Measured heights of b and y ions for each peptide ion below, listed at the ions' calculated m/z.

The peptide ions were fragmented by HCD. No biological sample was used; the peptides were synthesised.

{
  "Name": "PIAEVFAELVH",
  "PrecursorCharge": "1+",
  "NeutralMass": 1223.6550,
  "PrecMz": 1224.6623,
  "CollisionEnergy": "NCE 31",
  "peakList": [[156.077, 25, "y1"], [211.144, 12, "b2"], [255.145, 8, "y2"], [282.181, 20, "b3"], [368.229, 10, "y3"], [411.224, 85, "b4"], [497.272, 18, "y4"], [510.292, 73, "b5"], [568.309, 18, "y5"], [657.361, 44, "b6"], [715.377, 18, "y6"], [728.398, 34, "b7"], [814.446, 11, "y7"], [857.440, 100, "b8"], [970.524, 58, "b9"], [1069.593, 20, "b10"]]
}

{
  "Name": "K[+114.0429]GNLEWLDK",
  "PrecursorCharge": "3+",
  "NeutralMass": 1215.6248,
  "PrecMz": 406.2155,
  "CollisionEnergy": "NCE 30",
  "peakList": [[147.113, 34, "y1"], [188.116, 1, "y3(2+)"], [207.608, 1, "b3(2+)"], [262.140, 91, "y2"], [281.155, 2, "y4(2+)"], [300.167, 33, "b2"], [375.224, 54, "y3"], [414.210, 76, "b3"], [527.294, 55, "b4"], [561.303, 100, "y4"], [656.336, 13, "b5"], [690.346, 31, "y5"], [803.430, 8, "y6"], [842.416, 2, "b6"]]
}

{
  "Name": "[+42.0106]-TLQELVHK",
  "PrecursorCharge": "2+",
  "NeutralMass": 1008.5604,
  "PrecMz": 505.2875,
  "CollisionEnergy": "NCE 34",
  "peakList": [[147.113, 39, "y1"], [257.150, 8, "b2"], [284.172, 100, "y2"], [377.216, 15, "y6(2+)"], [383.240, 36, "y3"], [385.208, 14, "b3"], [433.758, 46, "y7(2+)"], [496.324, 31, "y4"], [514.251, 31, "b4"], [625.367, 94, "y5"], [627.335, 9, "b5"], [726.403, 2, "b6"], [753.425, 68, "y6"], [863.462, 4, "b7"], [866.509, 24, "y7"]]
}

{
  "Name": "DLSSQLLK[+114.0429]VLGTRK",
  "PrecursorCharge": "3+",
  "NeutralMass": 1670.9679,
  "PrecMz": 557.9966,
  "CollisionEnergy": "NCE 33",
  "peakList": [[229.118, 18, "b2"], [287.687, 1, "y5(2+)"], [303.214, 2, "y2"], [316.150, 3, "b3"], [404.262, 3, "y3"], [458.290, 5, "y7(2+)"], [461.283, 23, "y4"], [514.832, 7, "y8(2+)"], [571.374, 11, "y9(2+)"], [574.367, 18, "y5"], [635.404, 9, "y10(2+)"], [644.325, 1, "b6"], [673.436, 15, "y6"], [678.920, 25, "y11(2+)"], [722.436, 100, "y12(2+)"], [757.409, 1, "b7"], [915.573, 12, "y7"], [1028.657, 8, "y8"], [1141.742, 4, "y9"]]
}